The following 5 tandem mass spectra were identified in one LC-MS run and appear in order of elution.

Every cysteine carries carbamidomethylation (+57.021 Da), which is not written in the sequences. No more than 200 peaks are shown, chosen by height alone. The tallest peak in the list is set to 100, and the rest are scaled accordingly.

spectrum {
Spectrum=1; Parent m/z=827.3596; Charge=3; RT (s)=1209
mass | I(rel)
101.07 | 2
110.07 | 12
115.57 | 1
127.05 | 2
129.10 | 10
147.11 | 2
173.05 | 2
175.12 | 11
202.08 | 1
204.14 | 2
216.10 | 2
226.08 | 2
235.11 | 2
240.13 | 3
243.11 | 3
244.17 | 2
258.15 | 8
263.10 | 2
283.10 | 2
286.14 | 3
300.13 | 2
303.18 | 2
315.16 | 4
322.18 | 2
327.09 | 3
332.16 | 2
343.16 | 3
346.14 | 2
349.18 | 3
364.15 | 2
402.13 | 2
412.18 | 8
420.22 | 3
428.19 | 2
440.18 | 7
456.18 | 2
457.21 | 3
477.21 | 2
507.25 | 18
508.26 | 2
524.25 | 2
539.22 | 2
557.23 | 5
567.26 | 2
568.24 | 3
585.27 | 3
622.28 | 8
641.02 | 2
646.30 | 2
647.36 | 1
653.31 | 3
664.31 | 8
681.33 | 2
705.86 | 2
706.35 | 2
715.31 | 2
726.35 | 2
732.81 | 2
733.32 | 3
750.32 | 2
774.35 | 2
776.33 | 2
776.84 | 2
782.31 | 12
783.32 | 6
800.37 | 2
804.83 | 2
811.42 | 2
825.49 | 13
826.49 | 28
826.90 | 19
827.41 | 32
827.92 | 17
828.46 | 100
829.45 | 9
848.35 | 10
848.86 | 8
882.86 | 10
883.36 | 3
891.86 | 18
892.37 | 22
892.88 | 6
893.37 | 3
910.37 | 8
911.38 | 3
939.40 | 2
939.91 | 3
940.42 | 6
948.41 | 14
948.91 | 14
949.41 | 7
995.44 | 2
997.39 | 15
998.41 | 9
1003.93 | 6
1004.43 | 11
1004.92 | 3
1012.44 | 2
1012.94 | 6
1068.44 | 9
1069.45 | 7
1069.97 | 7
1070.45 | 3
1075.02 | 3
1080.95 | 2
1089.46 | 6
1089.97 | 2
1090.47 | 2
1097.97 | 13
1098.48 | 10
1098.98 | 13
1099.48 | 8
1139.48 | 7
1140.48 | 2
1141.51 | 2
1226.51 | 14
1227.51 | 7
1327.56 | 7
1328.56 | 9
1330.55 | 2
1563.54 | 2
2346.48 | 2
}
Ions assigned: imm. Q (101.07), imm. H (110.07), b2 (173.05), y1 (175.12), int SQ (216.10), int NQ (243.11), a3 (258.15), b3 (286.14), int GNQ (300.13), a4 (315.16), y3-17 (332.16), b4 (343.16), y3 (349.18), y4 (420.22), b5-17 (440.18), b5 (457.21), y5 (507.25), y5 13C (508.26), b6-18 (567.26), b6-17 (568.24), b6 (585.27), y6 (622.28), b7-17 (681.33), y14^2 (732.81), b16-18^2 (733.32), y15^2 (776.33), y15^2 13C (776.84), y7 (782.31), y16^2 (804.83), y17^2 (848.35), y18-18^2 (882.86), y18-18^2 13C (883.36), y18^2 (891.86), y8-18 (892.37), y8-18 13C (893.37), y8 (910.37), y8 13C (911.38), y19-18^2 (939.40), y19-17^2 (939.91), y19-17^2 13C (940.42), y19^2 (948.41), y19^2 13C (948.91), y19^2 13C2 (949.41), y9 (997.39), y20-17^2 (1003.93), y20-17^2 13C (1004.43), y20^2 (1012.44), y10 (1068.44), y10 13C (1069.45), y10 13C2 (1070.45), y22-17^2 (1089.46), y22-17^2 13C (1089.97), y22-17^2 13C2 (1090.47), y22^2 (1097.97), y22^2 13C (1098.48), y22^2 13C2 (1098.98), y22^2 13C3 (1099.48), y11 (1139.48), y11 13C (1140.48), y12 (1226.51), y12 13C (1227.51), y13 (1327.56), y13 13C (1328.56)
Top candidate: N[Deamidated]GLGNQLSSGSHTSAASQCDSASSR
Certainty: 99%
Other contenders: nothing close
Intensity explained: 52%
Order not shown by the fragments: N1-G2

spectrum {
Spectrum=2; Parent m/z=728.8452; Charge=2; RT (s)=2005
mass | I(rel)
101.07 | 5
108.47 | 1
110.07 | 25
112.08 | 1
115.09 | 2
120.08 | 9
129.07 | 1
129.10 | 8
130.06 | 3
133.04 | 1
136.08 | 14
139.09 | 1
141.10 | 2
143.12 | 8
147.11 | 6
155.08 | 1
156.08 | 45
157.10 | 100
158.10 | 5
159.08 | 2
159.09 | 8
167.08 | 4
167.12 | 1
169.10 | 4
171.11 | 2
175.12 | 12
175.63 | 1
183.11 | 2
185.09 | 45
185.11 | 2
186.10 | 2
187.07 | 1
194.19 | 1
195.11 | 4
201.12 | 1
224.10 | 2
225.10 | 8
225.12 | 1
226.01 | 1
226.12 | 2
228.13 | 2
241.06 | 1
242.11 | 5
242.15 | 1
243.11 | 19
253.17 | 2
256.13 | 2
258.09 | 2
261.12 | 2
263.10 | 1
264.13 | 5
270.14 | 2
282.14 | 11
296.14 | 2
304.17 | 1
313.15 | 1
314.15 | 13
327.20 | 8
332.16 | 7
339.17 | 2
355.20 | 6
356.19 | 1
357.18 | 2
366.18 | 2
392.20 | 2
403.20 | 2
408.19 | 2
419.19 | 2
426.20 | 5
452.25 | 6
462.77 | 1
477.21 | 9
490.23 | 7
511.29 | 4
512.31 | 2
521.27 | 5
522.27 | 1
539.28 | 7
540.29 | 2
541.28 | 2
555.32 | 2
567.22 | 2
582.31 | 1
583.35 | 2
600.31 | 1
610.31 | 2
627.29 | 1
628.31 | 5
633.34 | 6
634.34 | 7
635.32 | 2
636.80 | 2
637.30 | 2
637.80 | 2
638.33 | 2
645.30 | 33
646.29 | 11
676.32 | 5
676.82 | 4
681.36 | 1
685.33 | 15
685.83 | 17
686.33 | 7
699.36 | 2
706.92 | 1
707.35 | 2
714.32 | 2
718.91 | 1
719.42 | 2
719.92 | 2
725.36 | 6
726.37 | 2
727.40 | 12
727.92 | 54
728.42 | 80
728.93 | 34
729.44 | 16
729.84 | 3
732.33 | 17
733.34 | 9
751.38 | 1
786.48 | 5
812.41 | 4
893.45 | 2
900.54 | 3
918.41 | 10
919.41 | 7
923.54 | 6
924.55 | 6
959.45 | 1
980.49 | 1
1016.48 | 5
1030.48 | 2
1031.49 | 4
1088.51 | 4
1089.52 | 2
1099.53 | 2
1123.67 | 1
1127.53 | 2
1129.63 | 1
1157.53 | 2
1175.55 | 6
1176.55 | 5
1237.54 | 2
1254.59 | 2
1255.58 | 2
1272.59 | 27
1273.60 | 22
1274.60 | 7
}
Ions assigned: imm. H (110.07), imm. Y (136.08), int PA-28 (141.10), int GL-28 (143.12), y1 (156.08), a2 (157.10), a2 13C (158.10), int AS (159.08), imm. W (159.09), b2-18 (167.08), int PP-28 (167.12), int PA (169.10), int GL (171.11), b2 (185.09), b2 13C (186.10), int PP (195.11), int PSG-18 (224.10), y2-18 (225.10), int PSG (242.11), y2 (243.11), int SPA (256.13), b3-18 (264.13), b3 (282.14), y3-18 (296.14), y3 (314.15), int PAY (332.16), int PPSG (339.17), int PSGL (355.20), int PAYA (403.20), b5-18 (408.19), int SPAY (419.19), b5 (426.20), int PPSGL (452.25), y4 (477.21), int PAYAS (490.23), a6 (511.29), b6-18 (521.27), b6-18 13C (522.27), b6 (539.28), b6 13C (540.29), int PSGLW (541.28), y6-18 (627.29), int PSGLWS (628.31), y12^2 (636.80), y12^2 13C (637.30), y12^2 13C2 (637.80), int PPSGLW (638.33), y6 (645.30), y13-18^2 (676.32), y13-18^2 13C (676.82), y13^2 (685.33), y13^2 13C (685.83), y13^2 13C2 (686.33), b7-18 (707.35), y7-18 (714.32), b7 (725.36), b7 13C (726.37), y7 (732.33), b8 (812.41), y8 (918.41), y8 13C (919.41), b10 (980.49), y9 (1031.49), y10 (1088.51), y10 13C (1089.52), y11-18 (1157.53), y11 (1175.55), y11 13C (1176.55), y12-18 (1254.59), y12-18 13C (1255.58), y12 (1272.59), y12 13C (1273.60), y12 13C2 (1274.60)
Top candidate: SPPSGLWSPAYASH
Certainty: 99%
Other contenders: nothing close
Intensity explained: 62%
Order not shown by the fragments: P9-A10

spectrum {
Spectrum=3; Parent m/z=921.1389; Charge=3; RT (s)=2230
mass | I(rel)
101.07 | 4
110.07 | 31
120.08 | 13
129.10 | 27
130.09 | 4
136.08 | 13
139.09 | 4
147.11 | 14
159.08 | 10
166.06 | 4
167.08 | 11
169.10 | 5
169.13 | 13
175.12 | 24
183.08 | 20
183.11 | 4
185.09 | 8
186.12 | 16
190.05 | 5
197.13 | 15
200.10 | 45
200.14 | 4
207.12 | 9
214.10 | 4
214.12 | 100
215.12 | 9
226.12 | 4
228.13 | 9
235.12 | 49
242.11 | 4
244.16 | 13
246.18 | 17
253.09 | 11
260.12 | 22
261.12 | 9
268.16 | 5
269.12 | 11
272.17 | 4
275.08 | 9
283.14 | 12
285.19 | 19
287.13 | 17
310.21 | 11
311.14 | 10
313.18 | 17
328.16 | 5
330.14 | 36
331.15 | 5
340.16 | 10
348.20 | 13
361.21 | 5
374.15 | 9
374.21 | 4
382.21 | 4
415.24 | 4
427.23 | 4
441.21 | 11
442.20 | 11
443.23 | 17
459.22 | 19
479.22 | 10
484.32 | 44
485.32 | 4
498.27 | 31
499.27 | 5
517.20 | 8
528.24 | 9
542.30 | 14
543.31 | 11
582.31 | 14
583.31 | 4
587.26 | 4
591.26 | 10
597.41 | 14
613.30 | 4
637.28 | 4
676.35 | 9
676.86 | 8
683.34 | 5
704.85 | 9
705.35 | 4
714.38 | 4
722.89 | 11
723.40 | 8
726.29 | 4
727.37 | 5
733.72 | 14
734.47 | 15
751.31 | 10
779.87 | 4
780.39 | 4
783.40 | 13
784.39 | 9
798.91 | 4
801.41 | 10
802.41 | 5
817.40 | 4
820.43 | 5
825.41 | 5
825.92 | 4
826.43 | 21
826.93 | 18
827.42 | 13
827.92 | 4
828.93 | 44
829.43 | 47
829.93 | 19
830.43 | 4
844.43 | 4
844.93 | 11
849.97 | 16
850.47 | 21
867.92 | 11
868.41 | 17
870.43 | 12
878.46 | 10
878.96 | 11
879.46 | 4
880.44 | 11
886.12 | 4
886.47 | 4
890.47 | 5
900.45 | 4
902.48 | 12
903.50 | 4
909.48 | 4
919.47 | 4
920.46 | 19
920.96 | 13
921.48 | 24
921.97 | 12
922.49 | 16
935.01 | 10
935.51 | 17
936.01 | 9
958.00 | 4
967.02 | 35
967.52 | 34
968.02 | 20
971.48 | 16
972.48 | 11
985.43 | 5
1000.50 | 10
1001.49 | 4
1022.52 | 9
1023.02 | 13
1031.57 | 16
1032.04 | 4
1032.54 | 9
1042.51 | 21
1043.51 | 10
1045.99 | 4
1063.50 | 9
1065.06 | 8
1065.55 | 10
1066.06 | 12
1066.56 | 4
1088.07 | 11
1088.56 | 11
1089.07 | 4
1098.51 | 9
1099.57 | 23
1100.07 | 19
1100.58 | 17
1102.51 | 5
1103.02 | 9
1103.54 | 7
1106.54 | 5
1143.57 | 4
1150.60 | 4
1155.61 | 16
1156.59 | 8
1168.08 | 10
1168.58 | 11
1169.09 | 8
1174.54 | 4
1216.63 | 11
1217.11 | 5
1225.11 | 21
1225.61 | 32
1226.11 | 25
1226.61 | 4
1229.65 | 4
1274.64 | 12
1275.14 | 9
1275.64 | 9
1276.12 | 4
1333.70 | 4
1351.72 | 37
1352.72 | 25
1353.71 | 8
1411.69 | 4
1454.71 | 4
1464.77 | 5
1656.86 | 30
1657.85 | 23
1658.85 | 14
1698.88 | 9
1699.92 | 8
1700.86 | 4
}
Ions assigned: imm. H (110.07), y1-18 (129.10), y1-17 (130.09), y1 (147.11), a3 (186.12), b3 (214.12), b3 13C (215.12), int ATS-18 (242.11), y2 (246.18), int ATS (260.12), int ATS 13C (261.12), a4 (285.19), int LPV (310.21), b4 (313.18), int PHL (348.20), y3 (361.21), int VNC (374.15), b5 (427.23), y4 (498.27), y4 13C (499.27), int NCLE (517.20), int PHPHL (582.31), int PHPHL 13C (583.31), b6 (587.26), y5 (613.30), y13^2 (676.35), y7 (783.40), y16^2 (849.97), y16^2 13C (850.47), y8 (870.43), y17-18^2 (909.48), y18-18^2 (958.00), y18^2 (967.02), y18^2 13C (967.52), y18^2 13C2 (968.02), y9 (971.48), y9 13C (972.48), y19-18^2 (1022.52), y19-17^2 (1023.02), y10 (1042.51), y10 13C (1043.51), b10 (1063.50), y20^2 (1088.07), y20^2 13C (1088.56), y20^2 13C2 (1089.07), y11 (1155.61), y21^2 (1168.08), y21^2 13C (1168.58), y21^2 13C2 (1169.09), y22-17^2 (1216.63), y22^2 (1225.11), y22^2 13C (1225.61), y23^2 (1274.64), y23^2 13C (1275.14), y23^2 13C2 (1275.64), y13-18 (1333.70), y13 (1351.72), y13 13C (1352.72), y14 (1464.77), y16 (1698.88)
Top candidate: GGVVNCLEPHPHLPVLATSGLDHDVK
Certainty: 99%
Other contenders: nothing close
Intensity explained: 37%
Order not shown by the fragments: G1-V3, L7-E8, P9-H10, P11-H12, P14-V15, G20-L21

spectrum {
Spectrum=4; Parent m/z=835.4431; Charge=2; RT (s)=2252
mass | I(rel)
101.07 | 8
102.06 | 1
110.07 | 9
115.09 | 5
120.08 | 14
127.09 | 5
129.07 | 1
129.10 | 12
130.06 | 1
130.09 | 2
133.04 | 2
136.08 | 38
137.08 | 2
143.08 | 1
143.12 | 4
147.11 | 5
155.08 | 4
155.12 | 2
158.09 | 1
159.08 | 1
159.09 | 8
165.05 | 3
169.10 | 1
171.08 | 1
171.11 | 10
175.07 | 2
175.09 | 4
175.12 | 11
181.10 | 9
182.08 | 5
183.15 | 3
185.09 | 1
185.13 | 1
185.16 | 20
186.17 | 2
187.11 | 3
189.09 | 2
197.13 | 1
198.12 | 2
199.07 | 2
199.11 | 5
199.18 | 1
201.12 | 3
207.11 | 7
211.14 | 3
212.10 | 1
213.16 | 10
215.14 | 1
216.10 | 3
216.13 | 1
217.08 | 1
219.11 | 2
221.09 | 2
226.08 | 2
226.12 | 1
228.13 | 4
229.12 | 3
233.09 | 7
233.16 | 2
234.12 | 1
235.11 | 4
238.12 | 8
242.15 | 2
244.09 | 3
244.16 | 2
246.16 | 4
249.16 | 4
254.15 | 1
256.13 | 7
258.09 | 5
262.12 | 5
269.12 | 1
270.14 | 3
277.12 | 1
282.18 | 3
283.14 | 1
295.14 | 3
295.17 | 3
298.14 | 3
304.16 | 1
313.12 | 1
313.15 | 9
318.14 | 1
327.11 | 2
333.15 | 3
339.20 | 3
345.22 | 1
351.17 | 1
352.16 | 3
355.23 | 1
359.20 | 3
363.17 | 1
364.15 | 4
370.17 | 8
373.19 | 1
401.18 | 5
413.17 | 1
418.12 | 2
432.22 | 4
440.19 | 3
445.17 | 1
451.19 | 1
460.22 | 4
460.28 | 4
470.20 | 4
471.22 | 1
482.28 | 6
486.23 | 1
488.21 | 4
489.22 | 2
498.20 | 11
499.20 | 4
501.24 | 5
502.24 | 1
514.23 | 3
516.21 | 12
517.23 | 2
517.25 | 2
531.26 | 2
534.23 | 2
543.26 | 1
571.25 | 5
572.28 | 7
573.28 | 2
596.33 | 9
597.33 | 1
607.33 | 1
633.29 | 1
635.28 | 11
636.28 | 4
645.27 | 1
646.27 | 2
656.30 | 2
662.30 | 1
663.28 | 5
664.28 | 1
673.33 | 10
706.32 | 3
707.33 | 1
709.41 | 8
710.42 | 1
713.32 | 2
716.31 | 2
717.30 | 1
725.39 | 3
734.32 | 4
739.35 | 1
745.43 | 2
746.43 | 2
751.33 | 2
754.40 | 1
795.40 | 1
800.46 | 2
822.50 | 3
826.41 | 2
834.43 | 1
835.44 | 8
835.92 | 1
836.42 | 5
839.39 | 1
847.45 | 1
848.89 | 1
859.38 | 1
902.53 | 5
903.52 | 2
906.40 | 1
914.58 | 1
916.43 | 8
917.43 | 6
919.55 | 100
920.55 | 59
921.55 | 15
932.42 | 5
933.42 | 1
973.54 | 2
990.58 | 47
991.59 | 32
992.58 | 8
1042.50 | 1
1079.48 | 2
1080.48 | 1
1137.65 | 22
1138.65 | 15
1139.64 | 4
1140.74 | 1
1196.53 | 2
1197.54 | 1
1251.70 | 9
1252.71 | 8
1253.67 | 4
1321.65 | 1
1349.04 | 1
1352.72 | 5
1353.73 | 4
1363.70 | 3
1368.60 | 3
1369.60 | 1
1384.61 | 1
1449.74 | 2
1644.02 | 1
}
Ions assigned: imm. H (110.07), imm. F (120.08), int GP-28 (127.09), imm. Y (136.08), imm. Y 13C (137.08), int VA-28 (143.12), int GP (155.08), y1-17 (158.09), int AP (169.10), int VA (171.11), y1 (175.12), int PT-18 (181.10), int PI-28 (183.15), int PT (199.11), int PI (211.14), int TN (216.10), int FA (219.11), b2 (221.09), int IN (228.13), int NF-28 (234.12), int GPT-18 (238.12), y2 (246.16), int GPT (256.13), int NF (262.12), int API (282.18), int PTN-18 (295.14), int PTN (313.15), b3 (318.14), int NFA (333.15), y3 (345.22), int NHV (351.17), int TNF (363.17), int GPTN (370.17), b4-18 (401.18), int PTNF (460.22), y8^2 (460.28), y4 (482.28), b5-17 (516.21), int PTNFA (531.26), y5 (596.33), y5 13C (597.33), b6-18 (662.30), b6-17 (663.28), b6-17 13C (664.28), y6 (709.41), y6 13C (710.42), b7 (751.33), y7 (822.50), y8-17 (902.53), y8 (919.55), y8 13C (920.55), y8 13C2 (921.55), y9 (990.58), y9 13C (991.59), y9 13C2 (992.58), y10 (1137.65), y10 13C (1138.65), y11 (1251.70), y11 13C (1252.71)
Top candidate: YGPTNFAPIINHVAR
Certainty: 99%
Other contenders: nothing close
Intensity explained: 59%
Order not shown by the fragments: Y1-G2

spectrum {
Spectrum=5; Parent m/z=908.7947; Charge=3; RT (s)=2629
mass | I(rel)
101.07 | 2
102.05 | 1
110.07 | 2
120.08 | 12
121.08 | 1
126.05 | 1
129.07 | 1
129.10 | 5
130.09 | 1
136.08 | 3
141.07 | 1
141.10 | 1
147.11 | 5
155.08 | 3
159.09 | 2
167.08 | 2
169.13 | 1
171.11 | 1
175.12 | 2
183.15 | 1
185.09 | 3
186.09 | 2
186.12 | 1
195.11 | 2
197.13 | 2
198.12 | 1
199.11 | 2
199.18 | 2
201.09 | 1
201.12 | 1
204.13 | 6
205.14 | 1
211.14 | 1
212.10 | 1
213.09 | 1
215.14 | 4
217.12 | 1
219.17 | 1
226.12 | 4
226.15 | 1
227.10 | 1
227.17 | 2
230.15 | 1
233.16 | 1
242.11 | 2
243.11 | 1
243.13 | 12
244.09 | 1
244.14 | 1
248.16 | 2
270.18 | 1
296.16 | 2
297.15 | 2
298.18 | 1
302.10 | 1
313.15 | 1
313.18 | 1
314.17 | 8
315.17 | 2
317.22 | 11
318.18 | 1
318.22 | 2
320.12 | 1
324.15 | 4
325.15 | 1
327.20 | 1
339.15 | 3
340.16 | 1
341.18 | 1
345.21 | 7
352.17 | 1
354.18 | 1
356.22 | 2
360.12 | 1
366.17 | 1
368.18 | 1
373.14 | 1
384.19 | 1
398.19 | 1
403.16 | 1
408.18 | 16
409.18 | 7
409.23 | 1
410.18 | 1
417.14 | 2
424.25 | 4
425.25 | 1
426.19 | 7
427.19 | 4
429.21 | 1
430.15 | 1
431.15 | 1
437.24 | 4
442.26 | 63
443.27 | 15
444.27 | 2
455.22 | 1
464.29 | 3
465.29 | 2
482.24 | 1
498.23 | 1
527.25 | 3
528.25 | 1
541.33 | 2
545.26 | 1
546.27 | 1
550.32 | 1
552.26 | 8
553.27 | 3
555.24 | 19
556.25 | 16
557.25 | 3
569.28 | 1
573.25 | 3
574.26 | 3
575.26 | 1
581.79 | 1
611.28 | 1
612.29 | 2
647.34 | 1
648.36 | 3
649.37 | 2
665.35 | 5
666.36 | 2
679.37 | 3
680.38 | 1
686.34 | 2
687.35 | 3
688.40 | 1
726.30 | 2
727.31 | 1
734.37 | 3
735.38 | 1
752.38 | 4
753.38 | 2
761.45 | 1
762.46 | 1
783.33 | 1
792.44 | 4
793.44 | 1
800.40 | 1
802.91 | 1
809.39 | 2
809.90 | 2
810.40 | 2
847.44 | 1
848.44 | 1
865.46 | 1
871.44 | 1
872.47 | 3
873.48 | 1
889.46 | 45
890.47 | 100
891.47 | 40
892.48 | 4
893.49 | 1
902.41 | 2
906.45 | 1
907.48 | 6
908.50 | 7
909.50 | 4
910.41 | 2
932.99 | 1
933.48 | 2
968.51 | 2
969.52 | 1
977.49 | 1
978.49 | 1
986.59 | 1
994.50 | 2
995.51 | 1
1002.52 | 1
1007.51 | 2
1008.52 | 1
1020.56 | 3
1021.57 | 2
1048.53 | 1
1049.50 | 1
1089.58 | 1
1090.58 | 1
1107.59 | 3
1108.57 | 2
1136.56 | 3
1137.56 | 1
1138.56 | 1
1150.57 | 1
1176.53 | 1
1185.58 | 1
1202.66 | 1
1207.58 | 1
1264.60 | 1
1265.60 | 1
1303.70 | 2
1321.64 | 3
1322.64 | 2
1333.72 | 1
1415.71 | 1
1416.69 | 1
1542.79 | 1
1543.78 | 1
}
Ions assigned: imm. E (102.05), imm. F (120.08), imm. F 13C (121.08), y1-18 (129.10), y1-17 (130.09), y1 (147.11), int AGG (186.09), a2 (215.14), int PGA (226.12), y2-18 (230.15), int SPG (242.11), b2 (243.13), b2 13C (244.14), y2 (248.16), int PPT (296.16), int PGAA (297.15), int ISP (298.18), int EDG (302.10), int SPGA (313.15), int DGF (320.12), int PPE (324.15), int PPE 13C (325.15), y3-18 (327.20), y3 (345.21), int PGAAG (354.18), b3 (356.22), int GAED (373.14), y7-18^2 (409.23), y4-18 (424.25), y4-18 13C (425.25), int ELPP (437.24), y4 (442.26), y4 13C (443.27), y4 13C2 (444.27), int PELD (455.22), y5 (541.33), b5 (550.32), int PPELD (552.26), int PPELD 13C (553.27), int PPELDI (665.35), int PPELDI 13C (666.36), b6 (679.37), b6 13C (680.38), y6 (688.40), b7 (792.44), b7 13C (793.44), y17-18^2 (800.40), y17^2 (809.39), b8-18 (889.46), y8 (892.48), y8 13C (893.49), y9 (1007.51), y9 13C (1008.52), b9 (1020.56), b9 13C (1021.57), b10-18 (1089.58), b10-18 13C (1090.58), b10 (1107.59), y10 (1136.56), y10 13C (1137.56), y10 13C2 (1138.56), y11 (1207.58), y13 (1321.64), y13 13C (1322.64)
Top candidate: LELPPELDISPGAAGGAEDGFFVPPTK
Certainty: 99%
Other contenders: nothing close
Intensity explained: 39%
Order not shown by the fragments: L1-E2, D8-I9, P11-A14, G20-F21

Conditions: Sample: Homo sapiens. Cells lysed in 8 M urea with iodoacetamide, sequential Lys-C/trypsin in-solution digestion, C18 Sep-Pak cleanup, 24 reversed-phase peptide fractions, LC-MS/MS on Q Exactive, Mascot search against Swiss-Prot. Conditions of this sample: run type: fraction series; strain: MHCC97H; material: cells; health: hepatocellular carcinoma; method: Q Exactive, data-dependent LC-MS/MS. Peptide fragmentation: HCD.